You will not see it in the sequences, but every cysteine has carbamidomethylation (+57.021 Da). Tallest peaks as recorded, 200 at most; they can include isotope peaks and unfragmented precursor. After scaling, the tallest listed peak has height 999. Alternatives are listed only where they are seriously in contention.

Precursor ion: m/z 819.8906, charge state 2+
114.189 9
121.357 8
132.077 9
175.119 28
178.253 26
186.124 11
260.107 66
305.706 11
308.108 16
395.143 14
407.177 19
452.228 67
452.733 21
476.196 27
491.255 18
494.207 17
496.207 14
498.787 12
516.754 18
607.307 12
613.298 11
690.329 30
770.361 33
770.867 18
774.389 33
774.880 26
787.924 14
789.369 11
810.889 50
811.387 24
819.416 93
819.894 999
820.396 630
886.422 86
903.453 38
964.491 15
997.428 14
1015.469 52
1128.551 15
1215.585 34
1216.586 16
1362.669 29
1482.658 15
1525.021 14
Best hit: VCFSIEPVSECRR
ID confidence: 0.99
PTMs: only the fixed ones | Mass error: +0.8 ppm | Matched intensity: 86% | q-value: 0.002 | Residues the ladder does not order: P7-E10, C11-R12
Peaks accounted for:
175.119	y1 +R
491.255	y3 +CR
903.453	y7
452.228	y7^2+
516.754	y8^2+ +E
770.361	y12^2+
260.107	b2 +VC
407.177	b3 +F
494.207	b4 +S
789.369	y6-17
886.422	y7-17
1015.469	y8-17
1128.551	y9-17
1215.585	y10-17
1362.669	y11-17
476.196	b4-18
810.889	precursor-18^2+
819.894	precursor^2+
308.108	int(CF)
395.143	int(CFS)
452.733	y7^2+ M+1
770.867	y12^2+ M+1
811.387	precursor-18^2+ M+1
820.396	precursor^2+ M+1
1216.586	y10-17 M+1

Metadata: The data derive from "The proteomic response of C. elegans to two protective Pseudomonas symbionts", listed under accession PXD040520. Species of origin: Caenorhabditis elegans. Experimental condition: material: whole body; genotype: wild type; treatment: Pseudomonas lurida MYb11; time: 12 h post L4 (young adult); medium: peptone-free medium plates. The enzyme used for digestion was trypsin. The fragmentation method was HCD, and the measurements were made on Orbitrap Fusion Lumos.